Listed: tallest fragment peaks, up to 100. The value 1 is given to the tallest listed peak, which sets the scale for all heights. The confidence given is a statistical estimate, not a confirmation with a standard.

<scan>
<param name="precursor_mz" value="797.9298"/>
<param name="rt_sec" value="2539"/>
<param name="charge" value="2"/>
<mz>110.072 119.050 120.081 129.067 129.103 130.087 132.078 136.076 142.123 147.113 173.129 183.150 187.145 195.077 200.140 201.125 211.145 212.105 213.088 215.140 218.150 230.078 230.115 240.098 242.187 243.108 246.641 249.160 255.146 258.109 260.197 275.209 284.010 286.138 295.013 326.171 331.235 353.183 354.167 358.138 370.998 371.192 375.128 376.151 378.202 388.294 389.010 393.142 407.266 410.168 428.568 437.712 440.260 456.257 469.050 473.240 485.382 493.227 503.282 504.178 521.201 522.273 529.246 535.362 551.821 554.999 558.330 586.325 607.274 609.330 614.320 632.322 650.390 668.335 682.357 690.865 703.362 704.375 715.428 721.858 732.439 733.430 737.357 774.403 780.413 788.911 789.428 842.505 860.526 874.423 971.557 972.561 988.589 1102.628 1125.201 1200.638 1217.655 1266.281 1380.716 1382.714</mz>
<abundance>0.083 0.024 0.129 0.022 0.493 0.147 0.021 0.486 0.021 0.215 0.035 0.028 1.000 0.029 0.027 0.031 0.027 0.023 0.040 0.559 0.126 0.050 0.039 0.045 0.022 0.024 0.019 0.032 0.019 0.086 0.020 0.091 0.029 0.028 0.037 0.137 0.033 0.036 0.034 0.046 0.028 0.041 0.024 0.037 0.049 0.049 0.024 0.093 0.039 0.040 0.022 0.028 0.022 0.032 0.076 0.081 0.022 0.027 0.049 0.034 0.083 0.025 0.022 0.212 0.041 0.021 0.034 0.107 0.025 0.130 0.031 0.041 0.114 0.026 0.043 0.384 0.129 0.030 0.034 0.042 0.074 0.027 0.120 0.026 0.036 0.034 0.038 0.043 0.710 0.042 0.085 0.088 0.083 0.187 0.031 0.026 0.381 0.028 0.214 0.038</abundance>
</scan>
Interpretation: TLYN[Deamidated]NQPIDFLKK, probability 99%
Mods: deamidation on N4
Chemical formula: C74H115N17O22
Calculated monoisotopic mass: 1593.8403 Da
Precursor mass error: +3.0 ppm
Matched intensity: 74%
Protein match: Bleomycin hydrolase (BLMH, Q13867)
Protein's organism: Homo sapiens
Labelled peaks:
| m/z | ion |
|---|---|
| 120.081 | immonium F |
| 129.103 | y1-H2O+ |
| 130.087 | y1-NH3+ |
| 136.076 | immonium Y |
| 147.113 | y1+ |
| 183.150 | int(PI-CO) |
| 187.145 | a2+ |
| 211.145 | int(PI) |
| 215.140 | b2+ |
| 230.078 | int(N[Deamidated]N) |
| 242.187 | int(LK) |
| 243.108 | int(NQ) |
| 275.209 | y2+ |
| 326.171 | int(PID) |
| 358.138 | int(N[Deamidated]NQ) |
| 378.202 | b3+ |
| 388.294 | y3+ |
| 393.142 | int(YN[Deamidated]N) |
| 473.240 | int(PIDF) |
| 493.227 | b4+ |
| 521.201 | int(YN[Deamidated]NQ) |
| 535.362 | y4+ |
| 551.821 | y9++ |
| 586.325 | int(PIDFL) |
| 607.274 | b5+ |
| 609.330 | y10++ |
| 650.390 | y5+ |
| 682.357 | y11-NH3++ |
| 690.865 | y11++ |
| 842.505 | y7-H2O+ |
| 860.526 | y7+ |
| 971.557 | y8-NH3+ |
| 972.561 | y8-NH3+ M+1 |
| 988.589 | y8+ |
| 1102.628 | y9+ |
| 1200.638 | y10-NH3+ |
| 1217.655 | y10+ |
| 1380.716 | y11+ |

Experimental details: The sample derives from Homo sapiens. Peptides were produced with trypsin as the protease. How were the ions fragmented? By HCD.